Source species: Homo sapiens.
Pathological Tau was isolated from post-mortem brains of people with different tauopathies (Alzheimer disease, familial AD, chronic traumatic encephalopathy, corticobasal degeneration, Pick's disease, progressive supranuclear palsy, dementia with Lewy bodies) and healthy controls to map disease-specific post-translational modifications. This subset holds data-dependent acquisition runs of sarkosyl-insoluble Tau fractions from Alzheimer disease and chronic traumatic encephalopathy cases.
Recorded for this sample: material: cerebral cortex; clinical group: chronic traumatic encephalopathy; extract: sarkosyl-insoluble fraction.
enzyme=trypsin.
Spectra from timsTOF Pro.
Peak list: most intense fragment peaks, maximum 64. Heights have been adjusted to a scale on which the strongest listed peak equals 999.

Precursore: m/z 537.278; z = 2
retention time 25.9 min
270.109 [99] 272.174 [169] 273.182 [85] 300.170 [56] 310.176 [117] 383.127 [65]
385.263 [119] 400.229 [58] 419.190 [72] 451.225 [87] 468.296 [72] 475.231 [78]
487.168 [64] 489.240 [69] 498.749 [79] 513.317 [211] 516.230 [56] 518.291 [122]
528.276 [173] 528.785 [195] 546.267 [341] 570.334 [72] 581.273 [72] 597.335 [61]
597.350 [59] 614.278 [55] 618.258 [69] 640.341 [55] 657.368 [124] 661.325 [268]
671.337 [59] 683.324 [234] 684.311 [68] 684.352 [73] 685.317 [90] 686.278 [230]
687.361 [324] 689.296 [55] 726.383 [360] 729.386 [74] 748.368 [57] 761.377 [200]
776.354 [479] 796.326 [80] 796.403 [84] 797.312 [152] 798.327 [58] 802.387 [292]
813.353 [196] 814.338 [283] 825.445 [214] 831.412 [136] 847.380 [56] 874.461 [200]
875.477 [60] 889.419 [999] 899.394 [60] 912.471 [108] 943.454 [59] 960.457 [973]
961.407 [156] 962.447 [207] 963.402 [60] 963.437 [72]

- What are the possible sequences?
  IASDC[Propionamide]QLPR - firm, 99%

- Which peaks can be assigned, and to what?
  272.174 [y2+], 385.263 [y3+], 513.317 [y4+], 528.276 [parent-H2O++], 687.361 [y5+], 689.296 [b6+], 802.387 [b7+], 889.419 [y7+], 943.454 [y8-NH3+], 960.457 [y8+]